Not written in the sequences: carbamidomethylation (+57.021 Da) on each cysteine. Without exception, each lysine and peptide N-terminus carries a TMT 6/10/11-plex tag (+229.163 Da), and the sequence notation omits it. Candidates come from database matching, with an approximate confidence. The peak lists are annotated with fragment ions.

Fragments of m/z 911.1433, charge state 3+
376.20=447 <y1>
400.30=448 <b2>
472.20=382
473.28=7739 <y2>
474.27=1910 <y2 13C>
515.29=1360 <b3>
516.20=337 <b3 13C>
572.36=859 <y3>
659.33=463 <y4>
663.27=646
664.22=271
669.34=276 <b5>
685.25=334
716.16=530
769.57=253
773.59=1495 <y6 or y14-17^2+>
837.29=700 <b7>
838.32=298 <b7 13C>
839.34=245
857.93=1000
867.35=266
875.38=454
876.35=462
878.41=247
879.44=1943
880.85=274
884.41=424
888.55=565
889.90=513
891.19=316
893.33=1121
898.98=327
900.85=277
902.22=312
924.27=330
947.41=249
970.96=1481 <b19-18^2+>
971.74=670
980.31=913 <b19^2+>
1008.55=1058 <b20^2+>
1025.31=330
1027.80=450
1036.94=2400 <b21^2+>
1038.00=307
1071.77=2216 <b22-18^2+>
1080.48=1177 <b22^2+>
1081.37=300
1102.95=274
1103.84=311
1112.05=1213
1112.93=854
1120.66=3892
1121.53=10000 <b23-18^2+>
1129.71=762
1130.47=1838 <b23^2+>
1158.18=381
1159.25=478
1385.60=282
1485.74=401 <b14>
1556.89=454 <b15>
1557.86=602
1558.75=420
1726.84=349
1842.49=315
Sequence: VADPGPASTGSNTTASDSLGGSVPK (99%)
Error: +0.1 ppm; Intensity explained: 62%; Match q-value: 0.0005; Protein's organism: Homo sapiens; Measured neutral mass: 2730.408 Da

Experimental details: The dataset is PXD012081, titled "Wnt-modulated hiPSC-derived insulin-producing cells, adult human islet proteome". Species: Homo sapiens. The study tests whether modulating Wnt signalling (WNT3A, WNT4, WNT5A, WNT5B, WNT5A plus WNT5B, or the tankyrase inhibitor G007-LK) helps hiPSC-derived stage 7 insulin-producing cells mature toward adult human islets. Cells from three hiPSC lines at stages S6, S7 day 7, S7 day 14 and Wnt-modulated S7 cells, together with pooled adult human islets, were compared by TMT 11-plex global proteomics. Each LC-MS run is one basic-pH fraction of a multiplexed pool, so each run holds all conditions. Recorded for this sample: run type: fraction series; material: hiPSC-derived pancreatic endocrine cells and adult pancreatic islets (mixed in TMT pool); extract: basic pH reversed-phase peptide fraction. Proteolysis was carried out with trypsin. These are CID spectra acquired on Orbitrap Fusion. Fragment m/z values are accurate only to about 0.5.